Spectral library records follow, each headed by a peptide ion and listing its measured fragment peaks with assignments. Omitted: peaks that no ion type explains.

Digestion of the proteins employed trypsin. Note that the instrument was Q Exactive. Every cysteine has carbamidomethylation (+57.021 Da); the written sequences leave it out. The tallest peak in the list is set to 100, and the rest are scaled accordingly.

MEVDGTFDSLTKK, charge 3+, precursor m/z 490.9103
m/z=104.053, I=75 [Imm-M] / m/z=120.081, I=100 [Imm-F] / m/z=129.103, I=58 [y1-18] / m/z=131.082, I=6 [int(GT-28)] / m/z=147.113, I=26 [y1]
m/z=159.077, I=10 [int(GT)] / m/z=173.129, I=4 [int(SL-28)] / m/z=183.113, I=26 [int(SL-18)] / m/z=187.108, I=8 [int(VD-28)] / m/z=201.124, I=37 [int(SL)]
m/z=211.108, I=9 [int(EV-18)] / m/z=212.140, I=5 [int(TK-18)] / m/z=215.103, I=13 [int(VD)] / m/z=229.119, I=9 [int(EV)] / m/z=230.150, I=26 [int(TK)]
m/z=233.096, I=56 [a2] / m/z=235.109, I=3 [int(FD-28)] / m/z=256.093, I=8 [int(DGT-18)] / m/z=261.091, I=48 [b2] / m/z=263.103, I=4 [int(FD)]
m/z=272.125, I=6 [int(VDG)] / m/z=274.104, I=11 [int(DGT)] / m/z=275.208, I=18 [y2] / m/z=350.136, I=3 [int(FDS)] / m/z=360.159, I=5 [b3]
m/z=376.256, I=27 [y3] / m/z=417.200, I=5 [int(DSLT)] / m/z=419.738, I=5 [y7^2] / m/z=498.773, I=12 [y9^2] / m/z=556.286, I=3 [y10^2]
m/z=558.362, I=3 [y5-18] / m/z=576.373, I=60 [y5] / m/z=605.824, I=4 [y11^2] / m/z=661.337, I=3 [y12-18^2] / m/z=673.390, I=6 [y6-18]
m/z=691.399, I=76 [y6] / m/z=820.463, I=5 [y7-18] / m/z=838.468, I=65 [y7] / m/z=939.515, I=4 [y8] / m/z=978.529, I=6 [y9-18]
m/z=996.540, I=47 [y9] / m/z=1093.550, I=30 [y10-18] / m/z=1111.564, I=51 [y10]
ID confidence: firm

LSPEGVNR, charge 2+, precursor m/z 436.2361
m/z=112.087, I=2 [Imm-R-17] / m/z=157.097, I=3 [int(GV)] / m/z=167.082, I=2 [int(SP-18)] / m/z=173.129, I=21 [a2] / m/z=175.119, I=9 [y1]
m/z=185.092, I=3 [int(SP)] / m/z=199.108, I=27 [int(PE-28)] / m/z=201.124, I=10 [b2] / m/z=227.103, I=15 [int(PE)] / m/z=272.135, I=7 [y2-17]
m/z=284.125, I=3 [int(PEG)] / m/z=289.161, I=2 [y2] / m/z=327.171, I=3 [y6-18^2] / m/z=428.224, I=3 [y4-17] / m/z=445.253, I=76 [y4]
m/z=556.285, I=5 [y5-18] / m/z=574.295, I=71 [y5] / m/z=654.326, I=4 [y6-17] / m/z=671.349, I=100 [y6] / m/z=758.377, I=12 [y7]
ID confidence: firm

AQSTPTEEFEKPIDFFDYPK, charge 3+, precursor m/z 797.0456
m/z=183.077, I=37 [b2-17] / m/z=200.103, I=44 [b2] / m/z=226.155, I=15 [y2-18] / m/z=244.166, I=59 [y2] / m/z=269.124, I=8 [b3-18]
m/z=270.109, I=3 [b3-17] / m/z=287.135, I=9 [b3] / m/z=310.140, I=12 [int(PTE-18)] / m/z=326.171, I=4 [int(PID)] / m/z=328.151, I=13 [int(PTE)]
m/z=370.173, I=5 [b4-18] / m/z=406.161, I=3 [int(EEF)] / m/z=407.230, I=26 [y3] / m/z=410.171, I=3 [int(DFF)] / m/z=457.194, I=22 [int(PTEE)]
m/z=522.256, I=6 [y4] / m/z=604.262, I=6 [int(PTEEF)] / m/z=669.327, I=7 [y5] / m/z=733.304, I=15 [int(PTEEFE)] / m/z=735.333, I=18 [int(PIDFFD)]
m/z=764.378, I=5 [y12-18^2] / m/z=816.394, I=17 [y6] / m/z=931.420, I=16 [y7] / m/z=1026.499, I=8 [y8-18] / m/z=1141.558, I=100 [y9]
m/z=1269.650, I=14 [y10] / m/z=1398.707, I=4 [y11] / m/z=1545.760, I=6 [y12] / m/z=2102.983, I=13 [y17]
ID confidence: firm

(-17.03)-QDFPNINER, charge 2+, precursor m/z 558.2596
m/z=102.056, I=2 [Imm-E] / m/z=112.087, I=1 [Imm-R-17] / m/z=120.081, I=100 [Imm-F] / m/z=158.094, I=1 [y1-17] / m/z=175.120, I=12 [y1]
m/z=212.103, I=17 [int(PN)] / m/z=227.068, I=1 [b2] / m/z=244.094, I=1 [int(NE)] / m/z=286.151, I=1 [y2-18] / m/z=287.135, I=1 [y2-17]
m/z=304.162, I=4 [y2] / m/z=401.180, I=5 [y3-17] / m/z=418.206, I=19 [y3] / m/z=531.290, I=15 [y4] / m/z=628.306, I=9 [y5-17]
m/z=645.333, I=38 [y5] / m/z=725.359, I=13 [y6-17] / m/z=742.384, I=47 [y6]
ID confidence: firm

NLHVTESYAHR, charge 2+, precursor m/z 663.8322
m/z=110.072, I=33 [Imm-H] / m/z=175.119, I=13 [y1] / m/z=200.140, I=9 [a2] / m/z=209.140, I=16 [int(HV-28)] / m/z=237.135, I=12 [int(HV)]
m/z=251.150, I=3 [int(LH)] / m/z=295.151, I=1 [y2-17] / m/z=312.178, I=2 [y2] / m/z=320.172, I=2 [int(HVT-18)] / m/z=338.184, I=1 [int(HVT)]
m/z=347.183, I=16 [b3-18] / m/z=348.168, I=4 [b3-17] / m/z=365.194, I=27 [b3] / m/z=383.215, I=2 [y3] / m/z=436.266, I=2 [a4]
m/z=464.263, I=3 [b4] / m/z=633.311, I=18 [y5] / m/z=762.359, I=10 [y6] / m/z=845.392, I=3 [y7-18] / m/z=846.382, I=5 [y7-17]
m/z=863.402, I=100 [y7] / m/z=962.470, I=81 [y8] / m/z=1099.530, I=50 [y9]
ID confidence: firm